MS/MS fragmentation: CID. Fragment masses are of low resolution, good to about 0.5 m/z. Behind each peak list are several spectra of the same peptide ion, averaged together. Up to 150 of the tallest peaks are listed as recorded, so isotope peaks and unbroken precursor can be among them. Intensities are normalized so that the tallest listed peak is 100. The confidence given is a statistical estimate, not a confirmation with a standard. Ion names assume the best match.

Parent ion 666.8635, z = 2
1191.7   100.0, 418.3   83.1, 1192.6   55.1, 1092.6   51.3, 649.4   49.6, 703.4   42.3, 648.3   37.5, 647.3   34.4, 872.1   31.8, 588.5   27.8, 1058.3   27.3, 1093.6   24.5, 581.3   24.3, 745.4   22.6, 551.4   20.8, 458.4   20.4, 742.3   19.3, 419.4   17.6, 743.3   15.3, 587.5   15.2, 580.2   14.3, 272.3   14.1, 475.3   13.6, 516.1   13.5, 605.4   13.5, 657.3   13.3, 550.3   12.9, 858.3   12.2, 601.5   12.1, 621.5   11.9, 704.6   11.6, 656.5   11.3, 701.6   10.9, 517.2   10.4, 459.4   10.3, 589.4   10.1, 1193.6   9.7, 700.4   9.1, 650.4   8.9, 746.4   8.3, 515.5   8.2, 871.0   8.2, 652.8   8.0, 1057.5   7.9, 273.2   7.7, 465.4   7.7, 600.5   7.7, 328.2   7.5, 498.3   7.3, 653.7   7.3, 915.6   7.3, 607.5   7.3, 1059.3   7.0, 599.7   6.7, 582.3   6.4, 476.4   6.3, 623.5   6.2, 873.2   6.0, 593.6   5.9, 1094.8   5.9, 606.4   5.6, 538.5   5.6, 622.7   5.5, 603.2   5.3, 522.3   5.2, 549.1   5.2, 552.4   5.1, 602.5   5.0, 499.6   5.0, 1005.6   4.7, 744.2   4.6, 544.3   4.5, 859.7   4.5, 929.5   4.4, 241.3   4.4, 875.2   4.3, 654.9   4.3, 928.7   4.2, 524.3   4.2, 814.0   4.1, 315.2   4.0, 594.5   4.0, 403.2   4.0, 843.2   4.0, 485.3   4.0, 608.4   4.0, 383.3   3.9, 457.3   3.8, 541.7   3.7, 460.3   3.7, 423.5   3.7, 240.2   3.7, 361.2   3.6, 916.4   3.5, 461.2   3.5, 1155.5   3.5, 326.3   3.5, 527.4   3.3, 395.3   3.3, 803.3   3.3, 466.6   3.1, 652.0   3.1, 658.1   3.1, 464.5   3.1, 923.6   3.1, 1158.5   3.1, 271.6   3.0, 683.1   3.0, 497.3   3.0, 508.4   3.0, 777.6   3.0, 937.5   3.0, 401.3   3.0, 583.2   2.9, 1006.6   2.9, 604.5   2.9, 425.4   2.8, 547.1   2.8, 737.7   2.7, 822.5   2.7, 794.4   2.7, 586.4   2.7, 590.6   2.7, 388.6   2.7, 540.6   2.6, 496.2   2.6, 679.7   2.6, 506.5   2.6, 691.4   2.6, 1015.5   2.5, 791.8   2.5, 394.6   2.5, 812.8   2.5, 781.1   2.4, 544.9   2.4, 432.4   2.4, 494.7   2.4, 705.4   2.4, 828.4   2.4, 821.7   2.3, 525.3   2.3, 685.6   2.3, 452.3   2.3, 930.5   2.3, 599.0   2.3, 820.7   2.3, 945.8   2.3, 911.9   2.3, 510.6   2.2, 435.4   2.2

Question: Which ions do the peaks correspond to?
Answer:
* 361.2 = y2
* 418.3 = y3
* 745.4 = y6
* 858.3 = y7
* 1005.6 = y8
* 1092.6 = y9
* 1191.7 = y10
* 241.3 = b2
* 328.2 = b3
* 475.3 = b4
* 588.5 = b5
* 703.4 = b6
* 915.6 = b8
* 1158.5 = b10
* 401.3 = y3-17
* 587.5 = y10-18(2+)
* 457.3 = b4-18
* 419.4 = y3 iso1
* 589.4 = b5 iso1
* 704.6 = b6 iso1
* 746.4 = y6 iso1
* 916.4 = b8 iso1
* 1006.6 = y8 iso1
* 1093.6 = y9 iso1
* 1192.6 = y10 iso1

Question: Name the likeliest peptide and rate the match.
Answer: (me2)-IVSFLDPDGWK(me2) [0.99]

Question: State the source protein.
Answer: Lactoylglutathione lyase GLX1 (GLX1, O65398), residues 259 to 269.